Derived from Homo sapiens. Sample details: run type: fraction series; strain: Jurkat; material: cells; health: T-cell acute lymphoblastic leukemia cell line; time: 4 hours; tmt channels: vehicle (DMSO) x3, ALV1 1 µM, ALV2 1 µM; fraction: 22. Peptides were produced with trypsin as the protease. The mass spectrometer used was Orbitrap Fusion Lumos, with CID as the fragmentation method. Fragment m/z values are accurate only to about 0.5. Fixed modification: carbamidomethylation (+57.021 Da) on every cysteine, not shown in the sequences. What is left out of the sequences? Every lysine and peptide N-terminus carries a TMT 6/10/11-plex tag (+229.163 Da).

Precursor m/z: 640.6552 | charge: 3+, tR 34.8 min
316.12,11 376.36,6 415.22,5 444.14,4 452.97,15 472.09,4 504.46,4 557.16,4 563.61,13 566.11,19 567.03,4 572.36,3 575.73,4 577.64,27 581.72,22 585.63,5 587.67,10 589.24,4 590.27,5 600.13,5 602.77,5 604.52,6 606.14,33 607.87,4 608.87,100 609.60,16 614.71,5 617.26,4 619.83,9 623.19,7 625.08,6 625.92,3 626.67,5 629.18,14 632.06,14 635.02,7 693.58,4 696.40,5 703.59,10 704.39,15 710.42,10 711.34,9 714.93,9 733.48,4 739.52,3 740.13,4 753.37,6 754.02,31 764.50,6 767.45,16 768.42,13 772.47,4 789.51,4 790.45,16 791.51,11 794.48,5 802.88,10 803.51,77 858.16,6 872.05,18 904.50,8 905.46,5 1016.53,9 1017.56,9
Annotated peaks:
y2	316.12
y3	415.22
y6	710.42
y7	767.45
y8	904.50
y8++	452.97
y10++	566.11
y11++	608.87
b4	590.27
b6	790.45
b8	1016.53
b9++	577.64
b10++	606.14
b14++	802.88
b4-H2O	572.36
y8 13C	905.46
ID: ESGSLSPEHGPVVVHC (prob. 99%)
Mods: only the fixed ones
Chemical formula: C79[13C]4H131N22[15N]O27S
Calculated mass: 1918.9410 Da
Protein: Tyrosine-protein phosphatase non-receptor type 1 (PTPN1, P18031)
Location: 200-215
Species: Homo sapiens
Measured neutral mass: 1918.944 Da
Specificity: one end was not made by the enzyme
Order taken from the database: E1-S4, P7-E8, P11-V13, H15-C16